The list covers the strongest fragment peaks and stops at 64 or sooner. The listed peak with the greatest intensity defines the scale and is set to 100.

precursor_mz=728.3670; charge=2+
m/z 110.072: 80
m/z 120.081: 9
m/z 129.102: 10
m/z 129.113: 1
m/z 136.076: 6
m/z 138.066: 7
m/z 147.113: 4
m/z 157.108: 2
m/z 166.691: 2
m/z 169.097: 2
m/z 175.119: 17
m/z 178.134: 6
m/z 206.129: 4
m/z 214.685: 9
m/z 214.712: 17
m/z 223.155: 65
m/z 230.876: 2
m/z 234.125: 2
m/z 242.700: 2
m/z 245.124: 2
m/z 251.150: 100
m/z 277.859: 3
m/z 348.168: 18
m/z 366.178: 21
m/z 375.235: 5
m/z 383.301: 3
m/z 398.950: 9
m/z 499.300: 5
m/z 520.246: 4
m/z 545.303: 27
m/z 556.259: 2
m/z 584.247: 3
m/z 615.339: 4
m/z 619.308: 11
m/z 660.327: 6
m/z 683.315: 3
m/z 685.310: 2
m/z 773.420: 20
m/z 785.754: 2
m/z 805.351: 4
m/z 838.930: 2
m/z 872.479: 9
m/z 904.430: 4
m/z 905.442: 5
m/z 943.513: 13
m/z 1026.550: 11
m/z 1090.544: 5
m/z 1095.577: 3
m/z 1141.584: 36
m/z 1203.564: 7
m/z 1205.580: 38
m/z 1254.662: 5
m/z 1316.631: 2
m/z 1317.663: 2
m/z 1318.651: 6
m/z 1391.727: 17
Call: HLDM[Oxidation]AVLDGS[Formyl]VVR (0.85)
Molecular formula: C61H102N18O21S
Calculated monoisotopic mass: 1454.7188 Da
Precursor error: +0.5 ppm
Share of listed intensity explained: 74%
Cleavages seen: 9 of 12
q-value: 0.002
Organism: Brachypodium distachyon
Interpreted peaks:
mz,ion
110.072,imm(H)
129.113,imm(R)
157.108,y1-H2O
175.119,y1
223.155,a2
251.150,b2
348.168,b3-H2O
366.178,b3
520.246,b5-CH4SO
545.303,y5
584.247,b5
660.327,y6
683.315,b6
773.420,y7
872.479,y8
943.513,y9
1026.550,y10-CH4SO
1090.544,y10
1141.584,y11-CH4SO
1205.580,y11
1254.662,y12-CH4SO
1318.651,y12

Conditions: The sample was obtained from Brachypodium distachyon. The sample: material: leaf; health: healthy; extract: co-immunoprecipitation eluate, in-gel trypsin digest. The sample was digested using trypsin. Acquisition was done on Q Exactive HF. Charge deconvolution was applied to those fragments whose charge was readable.